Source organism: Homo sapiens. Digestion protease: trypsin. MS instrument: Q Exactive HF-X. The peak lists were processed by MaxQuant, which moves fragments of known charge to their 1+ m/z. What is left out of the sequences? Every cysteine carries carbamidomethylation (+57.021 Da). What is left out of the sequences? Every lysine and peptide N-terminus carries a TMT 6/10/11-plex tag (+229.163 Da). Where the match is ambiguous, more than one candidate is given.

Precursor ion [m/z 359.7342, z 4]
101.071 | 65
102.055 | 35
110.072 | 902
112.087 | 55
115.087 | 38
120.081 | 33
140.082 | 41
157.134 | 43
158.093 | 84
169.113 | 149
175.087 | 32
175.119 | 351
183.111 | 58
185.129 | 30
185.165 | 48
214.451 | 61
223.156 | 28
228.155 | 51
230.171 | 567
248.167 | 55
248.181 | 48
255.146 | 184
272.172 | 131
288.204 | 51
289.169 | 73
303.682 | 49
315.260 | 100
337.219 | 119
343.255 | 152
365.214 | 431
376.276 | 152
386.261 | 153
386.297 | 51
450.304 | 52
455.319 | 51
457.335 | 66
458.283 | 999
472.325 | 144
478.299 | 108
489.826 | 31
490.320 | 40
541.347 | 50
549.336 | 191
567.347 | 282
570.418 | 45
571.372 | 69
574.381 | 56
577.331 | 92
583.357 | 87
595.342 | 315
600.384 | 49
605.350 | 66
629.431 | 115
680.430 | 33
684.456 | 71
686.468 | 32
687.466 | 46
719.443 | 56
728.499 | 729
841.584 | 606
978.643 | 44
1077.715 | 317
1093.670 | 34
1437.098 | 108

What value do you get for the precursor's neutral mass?
1434.908 Da. Working: subtract the proton mass 1.00728 from the m/z, then multiply by 4.

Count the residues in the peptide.
8 residues.

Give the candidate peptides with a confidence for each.
IDHLVKPR
How sure: 0.99

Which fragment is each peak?
| m/z | ion |
|---|---|
| 175.12 | y(1) |
| 272.17 | y(2) |
| 629.43 | y(3) |
| 728.50 | y(4) |
| 841.58 | y(5) |
| 978.64 | y(6) |
| 489.83 | y(6)^2 |
| 1093.67 | y(7) |
| 343.26 | b(1) |
| 458.28 | b(2) |
| 595.34 | b(3) |
| 158.09 | y(1)-NH3 |
| 255.15 | y(2)-NH3 |
| 577.33 | b(3)-H2O |
| 289.17 | b(3)-H2O^2 |
| 315.26 | a(1) |
| 567.35 | a(3) |
| 455.32 | internal KP |
| 457.34 | internal VK |
| 570.42 | internal LVK |
| 110.07 | immonium H |
| 112.09 | immonium R-NH3 |
| 230.17 | intact tag |

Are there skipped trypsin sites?
It has none.